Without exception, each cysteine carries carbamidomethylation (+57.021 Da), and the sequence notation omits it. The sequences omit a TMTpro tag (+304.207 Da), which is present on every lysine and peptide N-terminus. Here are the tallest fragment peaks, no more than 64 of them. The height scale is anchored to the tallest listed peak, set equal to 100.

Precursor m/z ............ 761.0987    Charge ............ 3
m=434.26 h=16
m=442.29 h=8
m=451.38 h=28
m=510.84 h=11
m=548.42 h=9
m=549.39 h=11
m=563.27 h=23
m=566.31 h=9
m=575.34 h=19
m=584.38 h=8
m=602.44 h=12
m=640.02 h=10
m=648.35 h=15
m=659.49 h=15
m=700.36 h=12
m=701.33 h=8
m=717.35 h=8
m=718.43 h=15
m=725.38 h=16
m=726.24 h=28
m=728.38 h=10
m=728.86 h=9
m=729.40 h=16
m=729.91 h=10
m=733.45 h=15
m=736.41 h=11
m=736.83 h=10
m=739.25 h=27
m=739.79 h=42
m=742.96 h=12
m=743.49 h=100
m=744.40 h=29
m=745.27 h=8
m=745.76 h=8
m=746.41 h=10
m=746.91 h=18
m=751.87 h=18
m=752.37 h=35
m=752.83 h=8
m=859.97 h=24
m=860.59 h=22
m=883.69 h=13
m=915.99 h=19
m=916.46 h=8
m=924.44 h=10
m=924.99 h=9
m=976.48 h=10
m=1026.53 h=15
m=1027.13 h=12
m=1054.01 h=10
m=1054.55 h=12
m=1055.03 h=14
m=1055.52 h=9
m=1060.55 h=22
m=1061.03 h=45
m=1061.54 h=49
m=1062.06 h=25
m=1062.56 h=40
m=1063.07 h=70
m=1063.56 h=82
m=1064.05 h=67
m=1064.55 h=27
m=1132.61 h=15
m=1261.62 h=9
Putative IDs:
- EEPETIEEHKK	strong
Monoisotopic mass: 2280.2783 Da
Intensity explained: 13%
Backbone bonds with an ion: 8 of 10
Measured neutral mass: 2280.274 Da
Order not shown by the fragments: P3-E4, T5-I6
Peak annotations:
m/z 434.26: b1
m/z 442.29: y2++
m/z 451.38: y1
m/z 563.27: b2
m/z 640.02: y5++
m/z 746.91: y7++
m/z 859.97: y9++
m/z 883.69: y2
m/z 924.44: y10++
m/z 1132.61: b7
m/z 1261.62: b8

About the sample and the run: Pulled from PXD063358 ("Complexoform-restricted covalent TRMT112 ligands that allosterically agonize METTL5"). Taxon: Homo sapiens. Conditions of this sample: strain: Ramos; material: cells; extract: streptavidin enrichment of probe-labelled proteins (protein-directed ABPP); method: TMT multiplex, MS3, Orbitrap; multiplexed conditions: DMSO or competitors FWG-1A, FWG-1B, FWG-2A, FWG-2B (50 µM, 3 h) followed by alkyne probes FWG-3A, FWG-3B, FWG-4A, FWG-4B (10 µM, 1 h); fraction: 04. Proteolysis: trypsin. Fragmentation by CID. Fragment tolerance: 0.5 m/z.